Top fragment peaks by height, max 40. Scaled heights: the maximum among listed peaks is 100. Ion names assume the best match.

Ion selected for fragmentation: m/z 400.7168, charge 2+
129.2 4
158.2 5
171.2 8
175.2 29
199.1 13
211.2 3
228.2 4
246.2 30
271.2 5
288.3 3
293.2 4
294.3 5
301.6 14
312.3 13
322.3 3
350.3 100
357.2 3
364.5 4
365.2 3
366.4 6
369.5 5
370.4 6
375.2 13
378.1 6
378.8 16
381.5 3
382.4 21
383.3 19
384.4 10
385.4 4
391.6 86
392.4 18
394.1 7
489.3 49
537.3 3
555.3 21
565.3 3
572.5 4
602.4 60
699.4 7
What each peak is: 158.2 (y1-NH3), 171.2 (a2), 175.2 (y1), 199.1 (b2), 228.2 (y2-H2O), 246.2 (y2), 294.3 (b3-H2O), 312.3 (b3), 350.3 (y6²⁺), 357.2 (y3-H2O), 375.2 (y3), 391.6 (precursor-H2O²⁺), 489.3 (y4), 537.3 (b5-H2O), 555.3 (b5), 602.4 (y5), 699.4 (y6)
Candidate sequences:
- TPLNEAR | 0.99
Modified residues: none | Molecular formula: C33H57N11O12 | Precursor error: +0.3 ppm | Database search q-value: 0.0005 | Precursor neutral mass: 799.419 Da | Order not shown by the fragments: none

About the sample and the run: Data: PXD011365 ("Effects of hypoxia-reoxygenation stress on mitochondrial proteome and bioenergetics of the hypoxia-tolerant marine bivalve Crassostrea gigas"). Organism(s): Magallana gigas. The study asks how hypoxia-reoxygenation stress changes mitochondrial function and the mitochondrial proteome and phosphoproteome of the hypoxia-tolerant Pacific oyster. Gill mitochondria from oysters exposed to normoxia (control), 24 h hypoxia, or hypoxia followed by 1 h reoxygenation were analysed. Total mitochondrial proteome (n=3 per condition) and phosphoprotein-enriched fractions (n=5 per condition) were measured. Sample conditions: material: gill mitochondria. Digestion protease: trypsin. MS2 fragmentation method: CID. Fragments were measured at unit resolution, so match them within 0.5 m/z.